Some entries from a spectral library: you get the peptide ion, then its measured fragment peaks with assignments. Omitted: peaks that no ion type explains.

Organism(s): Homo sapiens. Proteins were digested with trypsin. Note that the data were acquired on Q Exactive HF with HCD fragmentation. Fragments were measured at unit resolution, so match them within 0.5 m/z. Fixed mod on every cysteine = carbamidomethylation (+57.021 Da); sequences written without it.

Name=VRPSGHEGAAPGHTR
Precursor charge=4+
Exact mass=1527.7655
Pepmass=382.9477
m/z	intensità	assegnazione
175.2	819	y1
249.2	267	b5 2+
256.1	266	b2
276.3	483	y2
396.2	268	y3-NH3
410.8	1000	b8 2+
413.3	400	y3
440.3	301	b4
470.3	741	y4
497.3	349	b5
567.3	628	y5
//
Certainty: 99%